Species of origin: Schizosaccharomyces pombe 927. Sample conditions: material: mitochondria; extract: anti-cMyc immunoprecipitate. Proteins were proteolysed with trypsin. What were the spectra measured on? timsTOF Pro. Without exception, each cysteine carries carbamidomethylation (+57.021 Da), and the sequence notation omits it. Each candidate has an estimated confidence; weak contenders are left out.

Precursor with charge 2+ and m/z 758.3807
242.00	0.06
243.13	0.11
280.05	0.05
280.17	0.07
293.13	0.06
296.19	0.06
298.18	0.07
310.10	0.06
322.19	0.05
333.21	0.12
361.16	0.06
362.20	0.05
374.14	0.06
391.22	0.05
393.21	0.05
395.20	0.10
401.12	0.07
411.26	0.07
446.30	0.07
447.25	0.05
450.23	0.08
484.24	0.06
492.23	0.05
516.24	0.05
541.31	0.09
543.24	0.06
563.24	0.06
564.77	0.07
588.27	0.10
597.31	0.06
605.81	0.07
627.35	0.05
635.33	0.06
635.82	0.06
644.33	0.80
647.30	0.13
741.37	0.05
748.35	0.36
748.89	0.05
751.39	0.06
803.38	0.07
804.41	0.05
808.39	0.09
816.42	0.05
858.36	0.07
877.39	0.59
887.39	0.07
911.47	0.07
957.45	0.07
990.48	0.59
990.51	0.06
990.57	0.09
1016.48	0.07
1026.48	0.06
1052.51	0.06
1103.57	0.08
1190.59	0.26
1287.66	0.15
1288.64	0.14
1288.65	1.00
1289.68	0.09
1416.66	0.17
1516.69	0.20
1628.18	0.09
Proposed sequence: VEPSILETYSSYK
Assignment confidence: very high, 99%
Modified residues: none; Chemical formula: C69H106N14O24; Theoretical neutral mass: 1514.7504 Da; Error: -2.4 ppm; Matched intensity: 45%; Source protein: Uncharacterized protein C962.01 (SPCC962.01, O14065); Position in protein: 184-196; Species: Schizosaccharomyces pombe; Order not shown by the fragments: S10-K13
Explained peaks: 243.13: int(LE), 395.20: b4-H2O+, 411.26: int(PSIL), 484.24: y4+, 635.33: y11-H2O++, 635.82: y11-NH3++, 644.33: y11++, 647.30: y5+, 748.35: y6+, 877.39: y7+, 990.48: y8+, 1103.57: y9+, 1190.59: y10+, 1287.66: y11+, 1416.66: y12+